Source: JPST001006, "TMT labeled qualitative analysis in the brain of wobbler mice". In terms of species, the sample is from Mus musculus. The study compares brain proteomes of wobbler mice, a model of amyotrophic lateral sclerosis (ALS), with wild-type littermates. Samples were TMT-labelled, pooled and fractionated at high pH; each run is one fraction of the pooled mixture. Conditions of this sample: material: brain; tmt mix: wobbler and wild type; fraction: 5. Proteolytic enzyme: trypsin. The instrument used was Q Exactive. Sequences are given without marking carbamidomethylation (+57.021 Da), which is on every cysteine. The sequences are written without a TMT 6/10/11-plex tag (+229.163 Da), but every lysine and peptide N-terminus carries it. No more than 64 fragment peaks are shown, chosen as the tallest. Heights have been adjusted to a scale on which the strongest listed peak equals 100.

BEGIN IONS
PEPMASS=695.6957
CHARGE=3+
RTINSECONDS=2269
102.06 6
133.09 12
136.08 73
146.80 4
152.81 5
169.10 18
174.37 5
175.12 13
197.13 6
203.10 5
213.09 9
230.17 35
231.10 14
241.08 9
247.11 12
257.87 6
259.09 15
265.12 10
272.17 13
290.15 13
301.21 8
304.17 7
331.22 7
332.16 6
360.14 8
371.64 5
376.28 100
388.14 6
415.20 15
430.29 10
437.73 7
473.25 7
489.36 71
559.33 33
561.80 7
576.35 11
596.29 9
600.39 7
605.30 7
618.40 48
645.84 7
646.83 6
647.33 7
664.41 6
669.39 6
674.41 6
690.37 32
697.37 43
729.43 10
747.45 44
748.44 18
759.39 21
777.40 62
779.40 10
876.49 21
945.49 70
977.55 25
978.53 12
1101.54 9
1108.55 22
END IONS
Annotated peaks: 376.28 (y1 +K) | 489.36 (y2 +L) | 618.40 (y3 +E) | 747.45 (y4 +E) | 876.49 (y5 +E) | 977.55 (y6 +T) | 331.22 (b1 +T) | 430.29 (b2 +V) | 559.33 (b3 +E) | 690.37 (b4 +M) | 777.40 (b5 +S) | 945.49 (b7 +PA) | 1108.55 (b8 +Y) | 600.39 (y3-18) | 561.80 (y7-18^2) | 645.84 (y9-18^2) | 759.39 (b5-18) | 169.10 (int PA) | 203.10 (int TE-28) | 213.09 (int TE-18) | 231.10 (int TE) | 241.08 (int EE-18) | 247.11 (int YT-18) | 259.09 (int EE) | 265.12 (int YT) | 332.16 (int PAY) | 360.14 (int TEE) | 102.06 (E immonium) | 136.08 (Y immonium) | 230.17 (tag ion)
Sequences that fit:
1. TVEMSPAYTEEELK - very high
PTMs: only the fixed ones | Formula: C86[13C]8H151N17[15N]2O31S | Calculated monoisotopic mass: 2084.0753 Da | Precursor error: -4.8 ppm | Share of listed intensity explained: 73% | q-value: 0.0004 | Protein's organism: Mus musculus | Stretches of unproven order: P6-A7